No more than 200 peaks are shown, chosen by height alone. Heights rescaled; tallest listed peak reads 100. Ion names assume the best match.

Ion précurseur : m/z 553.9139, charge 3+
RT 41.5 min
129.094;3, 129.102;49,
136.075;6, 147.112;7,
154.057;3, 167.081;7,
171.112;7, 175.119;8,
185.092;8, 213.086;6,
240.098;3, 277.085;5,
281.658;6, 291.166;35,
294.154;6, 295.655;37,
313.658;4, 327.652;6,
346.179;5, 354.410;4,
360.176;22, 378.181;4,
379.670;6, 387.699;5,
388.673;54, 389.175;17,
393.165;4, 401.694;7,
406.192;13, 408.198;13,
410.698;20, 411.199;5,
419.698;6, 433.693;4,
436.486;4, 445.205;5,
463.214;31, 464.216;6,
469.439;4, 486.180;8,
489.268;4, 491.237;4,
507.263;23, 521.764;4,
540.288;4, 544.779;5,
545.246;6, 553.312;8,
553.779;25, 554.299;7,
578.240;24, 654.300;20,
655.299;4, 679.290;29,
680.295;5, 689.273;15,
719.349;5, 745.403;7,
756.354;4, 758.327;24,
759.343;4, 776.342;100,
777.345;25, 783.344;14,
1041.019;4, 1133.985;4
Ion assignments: 147.112: y1 +K; 291.166: y3 +GS; 406.192: y4 +N[Deamidated]; 463.214: y5 +G; 578.240: y6 +D; 679.290: y7 +T; 776.342: y8 +P; 388.673: y8++; 294.154: b3 +VGH; 408.198: b4 +N; 507.263: b5 +V; 654.300: b6 +M[Oxidation]; 327.652: b6++; 783.344: b7 +E; 445.205: y5-H2O; 758.327: y8-H2O; 379.670: y8-H2O++; 719.349: b7-CH4SO; 433.693: b8-H2O++; 129.102: a2; 277.085: internal-M[Oxidation]E; 486.180: internal-PTDGN[Deamidated]; 389.175: y8++ 13C; 464.216: y5 13C; 655.299: b6 13C; 680.295: y7 13C; 777.345: y8 13C
Matches:
1) VGHNVM[Oxidation]ETPTDGN[Deamidated]GSK, 0.99
Mods: oxidation on M6 and deamidation on N13 | Monoisotopic mass: 1658.7206 Da | Precursor error: -0.4 ppm | Matched intensity: 65% | Cleavages seen: 12 of 15 | Source protein: Toll-interacting protein (TRIADDRAFT_61808, B3SC10) | Neutral mass: 1658.720 Da

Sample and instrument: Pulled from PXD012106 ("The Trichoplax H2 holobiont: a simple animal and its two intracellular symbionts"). Sample from Trichoplax sp. H2. Digested with trypsin. Fragmentation by HCD; spectra measured on Q Exactive.